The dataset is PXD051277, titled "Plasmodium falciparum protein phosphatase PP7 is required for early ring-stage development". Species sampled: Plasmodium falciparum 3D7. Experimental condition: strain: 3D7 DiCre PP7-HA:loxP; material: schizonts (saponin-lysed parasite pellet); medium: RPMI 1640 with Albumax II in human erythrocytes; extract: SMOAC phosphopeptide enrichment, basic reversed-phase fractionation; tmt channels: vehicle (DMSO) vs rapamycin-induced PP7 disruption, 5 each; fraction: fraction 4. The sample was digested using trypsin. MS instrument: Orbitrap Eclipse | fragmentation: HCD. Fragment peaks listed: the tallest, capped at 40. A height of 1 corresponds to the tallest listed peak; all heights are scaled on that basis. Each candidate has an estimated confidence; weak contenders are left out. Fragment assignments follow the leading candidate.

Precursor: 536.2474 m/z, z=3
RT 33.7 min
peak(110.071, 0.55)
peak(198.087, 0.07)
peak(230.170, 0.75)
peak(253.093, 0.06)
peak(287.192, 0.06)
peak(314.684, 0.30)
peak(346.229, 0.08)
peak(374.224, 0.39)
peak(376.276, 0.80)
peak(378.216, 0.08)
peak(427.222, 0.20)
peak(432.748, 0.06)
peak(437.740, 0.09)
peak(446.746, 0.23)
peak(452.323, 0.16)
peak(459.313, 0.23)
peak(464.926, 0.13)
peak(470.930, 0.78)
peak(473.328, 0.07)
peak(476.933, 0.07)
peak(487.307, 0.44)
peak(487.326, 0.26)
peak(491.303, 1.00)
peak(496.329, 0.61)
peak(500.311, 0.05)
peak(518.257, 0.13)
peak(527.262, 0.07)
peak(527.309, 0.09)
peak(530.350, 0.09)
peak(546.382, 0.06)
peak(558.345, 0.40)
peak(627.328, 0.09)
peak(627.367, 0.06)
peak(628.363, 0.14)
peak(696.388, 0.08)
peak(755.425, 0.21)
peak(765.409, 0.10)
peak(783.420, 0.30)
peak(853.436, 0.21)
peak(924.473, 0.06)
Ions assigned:
m/z 376.28: y1
m/z 491.30: y2
m/z 628.36: y3
m/z 314.68: y3²⁺
m/z 287.19: b1
m/z 374.22: b2
m/z 487.31: b3
m/z 558.35: b4
m/z 627.37: b5-H2O
m/z 346.23: a2
m/z 459.31: a3
m/z 530.35: a4
m/z 253.09: int HD
m/z 110.07: immonium H
m/z 230.17: tag ion
Peptide candidates:
* [+229.1629]-GSIASS[+79.9663]S[+79.9663]HDK[+229.1629] (0.40)
* [+229.1629]-GSIAS[+79.9663]S[+79.9663]SHDK[+229.1629] (0.35)
* [+229.1629]-GSIAS[+79.9663]SS[+79.9663]HDK[+229.1629] (0.25)
Too few site-determining ions to place the modification firmly.
Protein match: CCAAT-box DNA binding protein subunit B (PF3D7_0618000, C6KT20)
Neutral mass: 1605.720 Da